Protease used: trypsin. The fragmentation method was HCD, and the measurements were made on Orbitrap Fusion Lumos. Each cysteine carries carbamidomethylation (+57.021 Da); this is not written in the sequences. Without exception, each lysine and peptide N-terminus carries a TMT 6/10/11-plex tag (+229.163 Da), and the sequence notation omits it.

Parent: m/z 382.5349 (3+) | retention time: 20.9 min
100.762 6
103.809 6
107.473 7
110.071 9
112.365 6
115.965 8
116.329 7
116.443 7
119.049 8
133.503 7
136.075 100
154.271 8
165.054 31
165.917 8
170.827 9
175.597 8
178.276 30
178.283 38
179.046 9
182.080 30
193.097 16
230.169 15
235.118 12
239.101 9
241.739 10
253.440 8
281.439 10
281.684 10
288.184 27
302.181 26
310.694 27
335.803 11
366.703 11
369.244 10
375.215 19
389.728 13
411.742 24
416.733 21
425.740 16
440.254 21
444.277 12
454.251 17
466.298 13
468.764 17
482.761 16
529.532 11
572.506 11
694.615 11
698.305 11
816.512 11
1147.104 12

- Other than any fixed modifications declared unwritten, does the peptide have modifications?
  Modifications to report: none.

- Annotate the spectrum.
  110.071  imm. H
136.075  imm. Y
182.080  y_1
230.169  tag ion
239.101  y_2
302.181  b_3-NH3(2+)
310.694  b_3(2+)
366.703  b_4-NH3(2+)
375.215  b_4(2+)
416.733  b_5-H2O(2+)
425.740  b_5(2+)
454.251  b_6(2+)
466.298  b_2-NH3
482.761  b_7(2+)

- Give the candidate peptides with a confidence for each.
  {"RPHETGGY": 0.99}

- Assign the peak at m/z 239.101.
  The ion at m/z 239.101 is y_2, corresponding to the last 2 residues (GY), charge 1+.

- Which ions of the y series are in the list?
  y1 and y2.